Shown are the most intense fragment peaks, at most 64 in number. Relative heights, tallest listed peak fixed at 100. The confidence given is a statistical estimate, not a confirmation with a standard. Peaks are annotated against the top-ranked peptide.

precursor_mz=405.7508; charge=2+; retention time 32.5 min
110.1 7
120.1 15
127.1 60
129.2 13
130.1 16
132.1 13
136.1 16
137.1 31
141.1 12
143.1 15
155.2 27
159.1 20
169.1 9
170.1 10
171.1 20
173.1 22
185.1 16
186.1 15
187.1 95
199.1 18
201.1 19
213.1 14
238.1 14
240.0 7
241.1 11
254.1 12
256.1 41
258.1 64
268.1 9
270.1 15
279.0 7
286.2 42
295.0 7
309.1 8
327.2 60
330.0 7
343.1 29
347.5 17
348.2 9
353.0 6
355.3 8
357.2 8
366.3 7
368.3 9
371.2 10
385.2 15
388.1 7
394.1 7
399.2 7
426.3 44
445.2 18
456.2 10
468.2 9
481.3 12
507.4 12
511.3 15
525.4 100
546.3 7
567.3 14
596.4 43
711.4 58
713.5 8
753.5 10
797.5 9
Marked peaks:
m/z 137.1: y1-18
m/z 155.2: y1
m/z 159.1: W immonium
m/z 238.1: y2-18
m/z 256.1: y2
m/z 258.1: a2
m/z 268.1: b2-18
m/z 286.2: b2
m/z 327.2: y3
m/z 357.2: a3
m/z 385.2: b3
m/z 426.3: y4
m/z 507.4: y5-18
m/z 525.4: y5
m/z 711.4: y6
Hits:
1. VWVVATK[+8.0142]: 0.99
Modifications: a heavy SILAC label on K7
Monoisotopic mass: 809.4891 Da
Matched intensity: 42%
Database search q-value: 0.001
From protein: Platelet-activating factor acetylhydrolase IB subunit beta (PAFAH1B1, P43034)
Species: Homo sapiens
Measured neutral mass: 809.487 Da
Order taken from the database: none

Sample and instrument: Sample from Homo sapiens. The study maps the human mitochondrial TOM complex interactome and identifies TRABD as a new interactor. In this dataset, HEK293 cells were treated with TRABD siRNA or non-targeting siRNA, SILAC labelled, and lysates were mixed to measure the effect of TRABD knockdown on the cellular proteome, in four biological replicates with a label switch. For digestion, trypsin was used. Instrument: Orbitrap Ascend; fragmentation: HCD. MS2 resolution: low (0.5 m/z tolerance).